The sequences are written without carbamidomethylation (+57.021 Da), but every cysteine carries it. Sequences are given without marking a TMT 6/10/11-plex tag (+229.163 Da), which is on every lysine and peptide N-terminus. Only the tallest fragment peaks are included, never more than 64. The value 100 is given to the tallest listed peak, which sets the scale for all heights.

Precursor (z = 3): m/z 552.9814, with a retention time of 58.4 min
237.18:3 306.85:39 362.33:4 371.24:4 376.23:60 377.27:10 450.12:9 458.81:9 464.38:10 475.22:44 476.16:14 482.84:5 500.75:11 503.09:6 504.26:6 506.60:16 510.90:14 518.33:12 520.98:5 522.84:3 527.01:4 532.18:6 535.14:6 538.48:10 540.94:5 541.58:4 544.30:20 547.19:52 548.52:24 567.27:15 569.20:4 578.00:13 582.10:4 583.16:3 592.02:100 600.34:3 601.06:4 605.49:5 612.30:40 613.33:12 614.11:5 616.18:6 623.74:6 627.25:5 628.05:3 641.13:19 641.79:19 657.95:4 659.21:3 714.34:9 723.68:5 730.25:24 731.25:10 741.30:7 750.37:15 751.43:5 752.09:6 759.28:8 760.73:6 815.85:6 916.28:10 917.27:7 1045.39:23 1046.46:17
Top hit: LCLNWEHVK
ID confidence: 99%
Other contenders: n/a
Elemental formula: C70[13C]8H123N17[15N]2O18S
Precursor error: +0.0 ppm
Share of listed intensity explained: 64%
Cleavages seen: 8 of 8
From protein: Contactin-6 (Cntn6, Q9JMB8)
Organism: Mus musculus
Precursor neutral mass: 1655.922 Da
Order taken from the database: none
Marked peaks: y3++ at 306.85; y4++ at 371.24; y1 at 376.23; y1 isotope at 377.27; b5++ at 458.81; y5++ at 464.38; y2 at 475.22; y2 isotope at 476.16; b2 at 503.09; prec-H2O+++ at 547.19; y7++ at 578.00; b7++ at 592.02; y3 at 612.30; y3 isotope at 613.33; b3 at 616.18; b8++ at 641.13; y8++ at 657.95; b4 at 730.25; b4 isotope at 731.25; y4 at 741.30; b5 at 916.28; b5 isotope at 917.27; b6 at 1045.39; b6 isotope at 1046.46

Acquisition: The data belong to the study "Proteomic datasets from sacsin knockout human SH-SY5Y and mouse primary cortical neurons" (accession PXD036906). Derived from Mus musculus. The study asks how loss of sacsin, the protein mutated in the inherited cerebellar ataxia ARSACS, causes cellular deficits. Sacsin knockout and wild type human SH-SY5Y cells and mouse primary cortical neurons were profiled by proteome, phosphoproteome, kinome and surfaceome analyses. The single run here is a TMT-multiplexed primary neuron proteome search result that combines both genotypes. The protease here was trypsin. The fragmentation method was CID. Fragments were measured at unit resolution, so match them within 0.5 m/z.